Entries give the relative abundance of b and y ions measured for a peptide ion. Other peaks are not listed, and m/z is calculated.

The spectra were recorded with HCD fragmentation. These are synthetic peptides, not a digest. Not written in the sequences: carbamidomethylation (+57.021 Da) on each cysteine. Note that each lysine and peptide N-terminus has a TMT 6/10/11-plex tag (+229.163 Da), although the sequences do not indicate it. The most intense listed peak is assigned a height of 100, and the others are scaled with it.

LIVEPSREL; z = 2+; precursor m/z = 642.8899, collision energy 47
1. 132.102:6 y1
2. 261.145:3 y2
3. 343.254:100 b1
4. 417.246:7 y3
5. 456.338:76 b2
6. 504.278:3 y4
7. 512.821:3 b7²⁺
8. 555.407:39 b3
9. 601.330:41 y5
10. 684.449:32 b4
11. 730.373:3 y6
12. 781.502:1 b5
13. 829.441:10 y7
14. 868.534:2 b6
15. 942.525:8 y8

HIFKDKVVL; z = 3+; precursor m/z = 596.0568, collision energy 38
1. 231.170:14 y2
2. 367.229:96 b1
3. 480.313:36 b2
4. 492.823:10 b4²⁺
5. 550.337:100 b5²⁺
6. 580.394:18 y6²⁺
7. 627.382:12 b3
8. 653.929:49 y7²⁺
9. 687.497:56 y4
10. 710.471:67 y8²⁺
11. 778.500:5 b7²⁺
12. 802.524:15 y5
13. 1306.850:4 y7

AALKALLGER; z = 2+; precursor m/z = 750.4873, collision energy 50
1. 175.119:66 y1
2. 301.207:78 b1
3. 304.162:4 y2
4. 361.183:10 y3
5. 372.244:100 b2
6. 474.267:11 y4
7. 485.328:55 b3
8. 513.857:4 b6²⁺
9. 570.399:5 b7²⁺
10. 587.351:6 y5
11. 842.586:17 b4
12. 913.624:5 b5
13. 1015.646:3 y7
14. 1026.708:1 b6
15. 1128.730:1 y8
16. 1199.767:2 y9